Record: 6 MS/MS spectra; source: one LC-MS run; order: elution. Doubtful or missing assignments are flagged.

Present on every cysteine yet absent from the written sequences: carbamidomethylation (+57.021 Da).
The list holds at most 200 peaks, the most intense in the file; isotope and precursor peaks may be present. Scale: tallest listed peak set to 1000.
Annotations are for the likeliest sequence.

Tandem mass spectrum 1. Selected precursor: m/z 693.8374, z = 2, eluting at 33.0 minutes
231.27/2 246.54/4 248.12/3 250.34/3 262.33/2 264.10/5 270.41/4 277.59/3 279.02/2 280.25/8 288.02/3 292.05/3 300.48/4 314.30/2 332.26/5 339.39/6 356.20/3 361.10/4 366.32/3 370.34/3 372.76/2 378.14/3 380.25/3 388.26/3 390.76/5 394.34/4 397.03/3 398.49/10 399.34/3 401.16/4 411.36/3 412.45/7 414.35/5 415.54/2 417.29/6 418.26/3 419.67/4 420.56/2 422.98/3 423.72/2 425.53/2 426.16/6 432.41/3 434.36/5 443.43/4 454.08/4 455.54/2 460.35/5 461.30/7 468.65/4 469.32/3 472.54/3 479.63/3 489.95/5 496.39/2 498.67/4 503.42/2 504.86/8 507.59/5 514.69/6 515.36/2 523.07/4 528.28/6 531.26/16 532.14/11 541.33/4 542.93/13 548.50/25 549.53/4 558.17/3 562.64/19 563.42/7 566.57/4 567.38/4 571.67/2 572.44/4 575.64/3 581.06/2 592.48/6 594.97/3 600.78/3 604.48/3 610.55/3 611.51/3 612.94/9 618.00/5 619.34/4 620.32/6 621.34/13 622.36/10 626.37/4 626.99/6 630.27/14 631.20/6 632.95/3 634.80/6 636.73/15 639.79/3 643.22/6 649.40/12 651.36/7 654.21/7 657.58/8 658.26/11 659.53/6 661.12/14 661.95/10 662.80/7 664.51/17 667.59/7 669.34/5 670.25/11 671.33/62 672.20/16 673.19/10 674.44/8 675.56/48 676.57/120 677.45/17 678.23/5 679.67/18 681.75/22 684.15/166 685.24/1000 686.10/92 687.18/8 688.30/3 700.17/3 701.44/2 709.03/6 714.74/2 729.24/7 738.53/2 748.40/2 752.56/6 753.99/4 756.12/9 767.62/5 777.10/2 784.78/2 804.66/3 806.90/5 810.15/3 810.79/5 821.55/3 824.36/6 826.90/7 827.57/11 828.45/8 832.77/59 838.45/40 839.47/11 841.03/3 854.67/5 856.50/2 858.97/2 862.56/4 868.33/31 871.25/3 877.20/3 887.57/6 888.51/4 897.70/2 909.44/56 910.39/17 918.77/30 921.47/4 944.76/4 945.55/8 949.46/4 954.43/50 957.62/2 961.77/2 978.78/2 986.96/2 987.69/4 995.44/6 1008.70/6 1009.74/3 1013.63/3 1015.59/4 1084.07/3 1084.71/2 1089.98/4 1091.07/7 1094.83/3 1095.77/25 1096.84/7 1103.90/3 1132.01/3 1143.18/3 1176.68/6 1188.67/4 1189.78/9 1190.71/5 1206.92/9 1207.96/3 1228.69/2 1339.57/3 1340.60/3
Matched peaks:
909.44 → y7
1095.77 → y9
548.50 → y9++
685.24 → precursor-H2O++
910.39 → y7 M+1
1096.84 → y9 M+1
First choice: QYSVAFCNHVR[Label:13C(6)] - 0.70 / another sequence or form - 0.30

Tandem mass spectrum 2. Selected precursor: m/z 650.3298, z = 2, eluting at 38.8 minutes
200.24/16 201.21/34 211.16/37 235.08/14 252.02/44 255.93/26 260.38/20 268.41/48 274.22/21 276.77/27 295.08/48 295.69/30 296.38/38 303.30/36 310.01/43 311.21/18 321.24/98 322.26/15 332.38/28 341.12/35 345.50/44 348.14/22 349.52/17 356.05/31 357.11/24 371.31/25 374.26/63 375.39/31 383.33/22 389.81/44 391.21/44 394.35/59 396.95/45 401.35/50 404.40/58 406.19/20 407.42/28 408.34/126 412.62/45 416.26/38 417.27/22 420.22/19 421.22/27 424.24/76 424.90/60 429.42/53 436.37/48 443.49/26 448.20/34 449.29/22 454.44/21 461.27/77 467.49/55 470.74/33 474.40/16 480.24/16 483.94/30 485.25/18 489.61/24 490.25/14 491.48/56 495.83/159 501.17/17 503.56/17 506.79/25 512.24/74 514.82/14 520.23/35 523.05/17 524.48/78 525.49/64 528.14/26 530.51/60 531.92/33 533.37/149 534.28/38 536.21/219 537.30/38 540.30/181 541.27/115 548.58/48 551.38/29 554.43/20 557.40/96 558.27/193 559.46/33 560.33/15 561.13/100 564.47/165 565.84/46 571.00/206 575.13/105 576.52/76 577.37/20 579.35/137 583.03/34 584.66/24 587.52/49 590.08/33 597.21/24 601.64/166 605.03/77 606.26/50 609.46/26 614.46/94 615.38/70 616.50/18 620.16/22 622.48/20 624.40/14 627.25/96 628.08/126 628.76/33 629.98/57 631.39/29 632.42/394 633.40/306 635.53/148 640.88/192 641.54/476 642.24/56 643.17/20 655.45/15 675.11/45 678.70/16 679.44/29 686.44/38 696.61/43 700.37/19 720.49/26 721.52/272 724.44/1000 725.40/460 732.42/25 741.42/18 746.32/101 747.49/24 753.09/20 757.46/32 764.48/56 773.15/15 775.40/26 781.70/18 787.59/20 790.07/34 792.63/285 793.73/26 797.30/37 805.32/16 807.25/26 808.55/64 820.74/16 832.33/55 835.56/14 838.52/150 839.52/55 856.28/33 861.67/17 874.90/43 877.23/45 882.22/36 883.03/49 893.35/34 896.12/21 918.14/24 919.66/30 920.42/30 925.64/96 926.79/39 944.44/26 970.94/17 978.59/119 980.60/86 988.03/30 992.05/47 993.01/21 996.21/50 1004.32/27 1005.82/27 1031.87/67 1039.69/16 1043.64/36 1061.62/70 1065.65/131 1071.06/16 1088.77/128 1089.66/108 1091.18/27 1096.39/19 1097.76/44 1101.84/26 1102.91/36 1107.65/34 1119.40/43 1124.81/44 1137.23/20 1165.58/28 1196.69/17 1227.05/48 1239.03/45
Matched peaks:
408.34 → y3
721.52 → y6
792.63 → y7
978.59 → y8
1065.65 → y9
533.37 → y9++
579.35 → b5
764.48 → b7
746.32 → b7-H2O
632.42 → b6-H2O or y5-H2O
641.54 → precursor-H2O++
747.49 → b7-H2O M+1
793.73 → y7 M+1
First choice: YASWAANQINR[Label:13C(6)] - 0.99
Mass error: -1.0 ppm | Explained intensity: 18% | Order taken from the database: Y1-A2, A6-N7, I9-R11

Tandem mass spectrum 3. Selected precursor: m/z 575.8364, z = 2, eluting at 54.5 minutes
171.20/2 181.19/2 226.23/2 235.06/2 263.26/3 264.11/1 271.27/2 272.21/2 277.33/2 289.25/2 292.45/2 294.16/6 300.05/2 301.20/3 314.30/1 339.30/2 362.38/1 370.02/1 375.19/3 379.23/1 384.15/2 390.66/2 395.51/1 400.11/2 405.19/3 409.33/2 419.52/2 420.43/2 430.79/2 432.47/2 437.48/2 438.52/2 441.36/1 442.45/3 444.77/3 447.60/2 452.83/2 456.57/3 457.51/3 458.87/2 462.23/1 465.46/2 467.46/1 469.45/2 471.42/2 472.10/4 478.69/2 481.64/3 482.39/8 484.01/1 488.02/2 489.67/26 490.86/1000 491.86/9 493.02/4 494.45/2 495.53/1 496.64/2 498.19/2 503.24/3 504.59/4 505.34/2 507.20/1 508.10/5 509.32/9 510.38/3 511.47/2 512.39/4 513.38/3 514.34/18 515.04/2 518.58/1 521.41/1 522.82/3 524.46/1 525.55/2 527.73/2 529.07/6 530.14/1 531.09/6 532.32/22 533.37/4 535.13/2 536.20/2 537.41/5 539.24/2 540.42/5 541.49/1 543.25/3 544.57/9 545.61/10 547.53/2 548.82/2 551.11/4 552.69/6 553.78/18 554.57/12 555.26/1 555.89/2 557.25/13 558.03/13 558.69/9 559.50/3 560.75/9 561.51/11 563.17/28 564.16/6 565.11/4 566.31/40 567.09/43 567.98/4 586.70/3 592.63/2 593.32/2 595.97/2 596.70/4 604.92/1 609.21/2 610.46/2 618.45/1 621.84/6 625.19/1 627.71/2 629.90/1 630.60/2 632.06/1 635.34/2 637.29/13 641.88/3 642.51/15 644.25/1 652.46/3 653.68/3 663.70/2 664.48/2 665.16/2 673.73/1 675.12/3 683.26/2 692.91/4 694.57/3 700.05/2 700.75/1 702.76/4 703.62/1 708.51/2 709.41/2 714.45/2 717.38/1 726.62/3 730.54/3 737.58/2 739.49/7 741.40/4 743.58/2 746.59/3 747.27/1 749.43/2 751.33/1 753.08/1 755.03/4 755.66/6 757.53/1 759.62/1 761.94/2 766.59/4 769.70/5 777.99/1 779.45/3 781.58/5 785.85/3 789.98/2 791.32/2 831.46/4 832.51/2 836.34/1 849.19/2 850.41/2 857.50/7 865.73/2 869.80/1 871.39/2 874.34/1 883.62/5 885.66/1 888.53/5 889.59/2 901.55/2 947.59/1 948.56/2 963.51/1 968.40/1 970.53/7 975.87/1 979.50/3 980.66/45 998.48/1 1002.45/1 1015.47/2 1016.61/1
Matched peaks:
980.66 → y8
490.86 → y8++
567.09 → precursor-H2O++
First choice: AVPQLQGYLR[Label:13C(6)] - 0.75 / another sequence or form - 0.25

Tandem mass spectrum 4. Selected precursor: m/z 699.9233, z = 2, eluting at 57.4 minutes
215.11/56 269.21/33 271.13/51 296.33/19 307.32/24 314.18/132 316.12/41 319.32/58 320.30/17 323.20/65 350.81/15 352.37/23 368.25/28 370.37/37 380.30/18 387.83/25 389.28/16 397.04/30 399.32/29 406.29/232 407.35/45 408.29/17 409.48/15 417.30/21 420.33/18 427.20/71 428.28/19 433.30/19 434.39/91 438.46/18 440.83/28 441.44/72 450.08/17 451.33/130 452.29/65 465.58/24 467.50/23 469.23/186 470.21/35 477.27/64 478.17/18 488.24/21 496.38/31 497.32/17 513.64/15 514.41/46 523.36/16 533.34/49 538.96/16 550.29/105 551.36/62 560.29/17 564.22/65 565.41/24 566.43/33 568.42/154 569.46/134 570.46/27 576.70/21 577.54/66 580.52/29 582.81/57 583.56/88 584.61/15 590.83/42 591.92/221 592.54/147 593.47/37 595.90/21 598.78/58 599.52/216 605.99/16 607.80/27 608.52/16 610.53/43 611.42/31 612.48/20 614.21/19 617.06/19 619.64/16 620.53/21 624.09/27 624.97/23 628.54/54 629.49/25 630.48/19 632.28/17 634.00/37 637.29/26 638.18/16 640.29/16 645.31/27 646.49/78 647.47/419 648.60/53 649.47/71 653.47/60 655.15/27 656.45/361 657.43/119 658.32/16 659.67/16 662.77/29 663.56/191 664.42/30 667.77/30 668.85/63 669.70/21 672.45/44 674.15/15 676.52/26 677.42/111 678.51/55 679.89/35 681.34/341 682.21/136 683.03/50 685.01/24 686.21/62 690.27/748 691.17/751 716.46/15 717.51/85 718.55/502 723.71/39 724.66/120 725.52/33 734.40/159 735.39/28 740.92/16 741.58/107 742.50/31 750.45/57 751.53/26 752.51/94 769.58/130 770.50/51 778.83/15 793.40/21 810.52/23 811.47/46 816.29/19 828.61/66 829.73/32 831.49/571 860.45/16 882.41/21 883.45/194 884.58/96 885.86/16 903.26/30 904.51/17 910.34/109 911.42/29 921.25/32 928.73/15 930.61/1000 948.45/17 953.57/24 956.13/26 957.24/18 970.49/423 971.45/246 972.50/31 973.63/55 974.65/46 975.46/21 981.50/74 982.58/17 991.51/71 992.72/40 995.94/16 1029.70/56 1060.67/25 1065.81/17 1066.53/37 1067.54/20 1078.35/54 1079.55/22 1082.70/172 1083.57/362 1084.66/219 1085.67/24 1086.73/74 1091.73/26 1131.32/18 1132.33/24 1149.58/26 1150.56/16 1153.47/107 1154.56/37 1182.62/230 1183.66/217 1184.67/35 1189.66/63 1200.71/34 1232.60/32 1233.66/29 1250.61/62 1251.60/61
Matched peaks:
323.20 → y3
451.33 → y4
647.47 → y6
718.55 → y7
831.49 → y8
930.61 → y9
1029.70 → y10
1086.73 → y11
1200.71 → y12
469.23 → b5
568.42 → b6
681.34 → b7
752.51 → b8
1189.66 → b12
434.39 → y4-NH3
734.40 → b8-H2O
550.29 → y5 or b6-H2O
691.17 → precursor-H2O++
470.21 → b5 M+1
648.60 → y6 M+1
682.21 → b7 M+1
First choice: TPNGVVLAPVQLGK[Label:13C(6)] - 0.99
Mass error: -1.2 ppm | Explained intensity: 33% | Order taken from the database: T1-P2, P9-V10, G13-K14

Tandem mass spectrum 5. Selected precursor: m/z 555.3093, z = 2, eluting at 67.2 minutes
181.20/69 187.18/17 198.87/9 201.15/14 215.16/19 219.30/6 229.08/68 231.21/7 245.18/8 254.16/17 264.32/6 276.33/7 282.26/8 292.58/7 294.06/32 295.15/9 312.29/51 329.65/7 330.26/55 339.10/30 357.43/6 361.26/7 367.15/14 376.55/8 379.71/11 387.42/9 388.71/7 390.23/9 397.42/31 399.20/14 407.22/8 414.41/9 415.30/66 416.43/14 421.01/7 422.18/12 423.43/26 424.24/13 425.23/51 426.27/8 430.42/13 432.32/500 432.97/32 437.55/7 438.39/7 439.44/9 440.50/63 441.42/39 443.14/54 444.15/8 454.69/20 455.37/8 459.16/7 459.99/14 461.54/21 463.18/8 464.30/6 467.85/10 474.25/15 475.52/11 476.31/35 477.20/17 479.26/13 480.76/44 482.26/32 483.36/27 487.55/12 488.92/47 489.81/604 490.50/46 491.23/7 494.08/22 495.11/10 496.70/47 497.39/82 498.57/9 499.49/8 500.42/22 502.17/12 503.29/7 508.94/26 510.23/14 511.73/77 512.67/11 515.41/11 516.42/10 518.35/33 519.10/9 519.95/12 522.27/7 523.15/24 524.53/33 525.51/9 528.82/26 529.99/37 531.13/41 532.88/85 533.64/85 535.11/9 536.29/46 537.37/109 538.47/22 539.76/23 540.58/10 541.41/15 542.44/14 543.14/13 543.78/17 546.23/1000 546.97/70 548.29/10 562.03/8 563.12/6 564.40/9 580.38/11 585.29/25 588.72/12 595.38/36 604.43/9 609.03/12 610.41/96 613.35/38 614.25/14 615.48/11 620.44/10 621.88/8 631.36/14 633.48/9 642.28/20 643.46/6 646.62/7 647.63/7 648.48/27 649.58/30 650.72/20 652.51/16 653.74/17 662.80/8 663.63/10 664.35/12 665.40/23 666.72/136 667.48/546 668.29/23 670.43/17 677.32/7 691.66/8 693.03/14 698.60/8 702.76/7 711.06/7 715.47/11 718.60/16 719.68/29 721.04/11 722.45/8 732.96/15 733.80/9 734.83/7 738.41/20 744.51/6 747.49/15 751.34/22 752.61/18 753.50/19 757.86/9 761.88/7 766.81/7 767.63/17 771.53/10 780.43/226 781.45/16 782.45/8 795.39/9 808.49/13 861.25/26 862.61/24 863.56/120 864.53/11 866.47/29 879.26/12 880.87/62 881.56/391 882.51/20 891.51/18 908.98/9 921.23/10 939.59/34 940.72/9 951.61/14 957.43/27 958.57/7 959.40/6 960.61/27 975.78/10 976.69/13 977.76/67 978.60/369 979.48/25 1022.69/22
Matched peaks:
440.50 → y3
497.39 → y4
610.41 → y5
667.48 → y6
780.43 → y7
881.56 → y8
978.60 → y9
489.81 → y9++
229.08 → b2
330.26 → b3
443.14 → b4
500.42 → b5
613.35 → b6
957.43 → b9
863.56 → y8-H2O
432.32 → y8-H2O++
960.61 → y9-H2O
312.29 → b3-H2O
425.23 → b4-H2O
482.26 → b5-H2O
595.38 → b6-H2O
939.59 → b9-H2O
415.30 → a4
546.23 → precursor-H2O++
426.27 → b4-H2O M+1
444.15 → b4 M+1
498.57 → y4 M+1
614.25 → b6 M+1
668.29 → y6 M+1
781.45 → y7 M+1
864.53 → y8-H2O M+1
882.51 → y8 M+1
940.72 → b9-H2O M+1
958.57 → b9 M+1
979.48 → y9 M+1
First choice: MPTLGLGTWK[Label:13C(6)] - 0.99
Mass error: -0.5 ppm | Explained intensity: 60% | Order taken from the database: T8-W9

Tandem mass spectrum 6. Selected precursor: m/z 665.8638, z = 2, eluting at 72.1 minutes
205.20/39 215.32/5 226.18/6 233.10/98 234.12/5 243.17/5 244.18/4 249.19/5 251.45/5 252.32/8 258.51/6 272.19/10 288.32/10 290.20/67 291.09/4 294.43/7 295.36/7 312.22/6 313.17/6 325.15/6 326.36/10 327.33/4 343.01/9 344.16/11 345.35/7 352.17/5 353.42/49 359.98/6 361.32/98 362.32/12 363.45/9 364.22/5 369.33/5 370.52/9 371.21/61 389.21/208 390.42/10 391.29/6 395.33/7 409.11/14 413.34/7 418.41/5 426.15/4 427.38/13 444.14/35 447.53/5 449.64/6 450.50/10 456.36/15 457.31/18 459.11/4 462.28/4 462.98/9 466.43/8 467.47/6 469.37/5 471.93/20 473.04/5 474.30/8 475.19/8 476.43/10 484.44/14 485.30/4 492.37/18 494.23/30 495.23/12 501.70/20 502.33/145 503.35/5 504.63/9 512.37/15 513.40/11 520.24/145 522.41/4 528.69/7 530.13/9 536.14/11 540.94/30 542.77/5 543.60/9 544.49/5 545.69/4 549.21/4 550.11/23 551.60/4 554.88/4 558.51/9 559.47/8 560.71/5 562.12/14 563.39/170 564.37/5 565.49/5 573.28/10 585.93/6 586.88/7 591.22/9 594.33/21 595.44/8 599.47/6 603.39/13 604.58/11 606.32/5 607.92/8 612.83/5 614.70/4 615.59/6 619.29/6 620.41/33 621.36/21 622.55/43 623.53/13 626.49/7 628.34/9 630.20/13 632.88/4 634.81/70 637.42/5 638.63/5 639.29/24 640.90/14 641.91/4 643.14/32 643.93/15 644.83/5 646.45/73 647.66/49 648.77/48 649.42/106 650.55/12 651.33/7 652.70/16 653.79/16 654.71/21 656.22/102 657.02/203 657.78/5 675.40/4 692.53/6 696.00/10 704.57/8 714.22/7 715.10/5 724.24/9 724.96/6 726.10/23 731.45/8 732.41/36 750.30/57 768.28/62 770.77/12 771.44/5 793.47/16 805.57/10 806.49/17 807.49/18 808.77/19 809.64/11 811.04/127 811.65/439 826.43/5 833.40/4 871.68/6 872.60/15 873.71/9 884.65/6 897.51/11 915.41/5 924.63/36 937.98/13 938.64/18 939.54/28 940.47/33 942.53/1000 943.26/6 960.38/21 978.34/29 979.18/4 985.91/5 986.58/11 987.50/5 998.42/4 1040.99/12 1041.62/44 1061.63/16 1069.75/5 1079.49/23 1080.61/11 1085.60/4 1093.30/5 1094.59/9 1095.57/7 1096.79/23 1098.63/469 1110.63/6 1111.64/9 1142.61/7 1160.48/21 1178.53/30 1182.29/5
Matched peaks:
563.39 → y5
811.65 → y7
942.53 → y8
471.93 → y8++
1041.62 → y9
1098.63 → y10
233.10 → b2
290.20 → b3
389.21 → b4
520.24 → b5
768.28 → b7
978.34 → b9
1079.49 → b10
1178.53 → b11
646.45 → y6-H2O
924.63 → y8-H2O
371.21 → b4-H2O
502.33 → b5-H2O
649.42 → b6-H2O
750.30 → b7-H2O
960.38 → b9-H2O
205.20 → a2
361.32 → a4
639.29 → a6
657.02 → precursor-H2O++
503.35 → b5-H2O M+1
564.37 → y5 M+1
650.55 → b6-H2O M+1
979.18 → b9 M+1
First choice: TMGVMFTPLTVK[Label:13C(6)] - 0.99
Mass error: -0.1 ppm | Explained intensity: 63% | Order taken from the database: T1-M2, F6-T7, P8-L9

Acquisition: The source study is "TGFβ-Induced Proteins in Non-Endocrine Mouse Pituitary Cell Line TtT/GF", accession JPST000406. The sample analysed here came from Mus musculus. Conditions of this sample: strain: TtT/GF; material: cultured cells; silac mix: vehicle (light) and SB431542 TGFβ receptor I inhibitor (heavy); fraction: fraction 18. Enzyme: trypsin. The mass spectrometer used for acquisition was LTQ Orbitrap. Expect fragment mass errors of up to 0.5 m/z.